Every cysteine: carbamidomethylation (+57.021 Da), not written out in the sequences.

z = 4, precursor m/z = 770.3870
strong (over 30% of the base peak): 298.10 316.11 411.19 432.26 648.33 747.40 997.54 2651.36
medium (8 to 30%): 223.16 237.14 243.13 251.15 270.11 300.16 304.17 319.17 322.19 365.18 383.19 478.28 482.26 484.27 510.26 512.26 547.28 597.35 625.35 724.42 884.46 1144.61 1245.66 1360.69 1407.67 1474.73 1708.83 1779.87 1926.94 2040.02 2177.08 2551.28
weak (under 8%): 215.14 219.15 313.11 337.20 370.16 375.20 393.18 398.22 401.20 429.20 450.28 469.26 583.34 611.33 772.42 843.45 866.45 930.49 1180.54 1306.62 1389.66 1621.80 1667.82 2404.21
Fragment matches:
319.17	y3 +SGR
432.26	y4 +L
547.28	y5 +D
648.33	y6 +T
747.40	y7 +V
884.46	y8 +H
997.54	y9 +I
1144.61	y10 +F
1245.66	y11 +T
1360.69	y12 +D
1474.73	y13 +N
1621.80	y14 +F
1708.83	y15 +S
1779.87	y16 +A
1926.94	y17 +F
2040.02	y18 +I
2177.08	y19 +H
2404.21	y22 +GVA
2551.28	y23 +F
316.11	b3 +EGE
429.20	b4 +L
866.45	y8-H2O
298.10	b3-H2O
411.19	b4-H2O
510.26	b5-H2O
401.20	a4
215.14	internal EL-CO
223.16	internal HI-CO
237.14	internal HV
243.13	internal EL
251.15	internal HI
300.16	internal GEL
304.17	internal VFG
322.19	internal AHI
375.20	internal FGVA
398.22	internal HIF
469.26	internal AHIF
Best hit: EGELVFGVAHIFASFNDTFIHVTDLSGR
How sure: very strong
Chemical formula: C141H208N36O42 | Precursor mass error: -1.9 ppm | Matched intensity: 65% | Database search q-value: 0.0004 | Protein: 40S ribosomal protein S11 (PF3D7_0516200, A0A5K1K925) | Organism: Plasmodium falciparum | Observed mass: 3077.519 Da | Order not fixed by the main ion series: E1-E3, G7-A9, S26-R28

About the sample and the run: The sample material stems from Plasmodium falciparum 3D7. Sample conditions: strain: 3D7; genotype: PfMed31 HA-tagged; treatment: bait: PfMed31-HA. The digest was prepared with trypsin. Instrument: Q Exactive.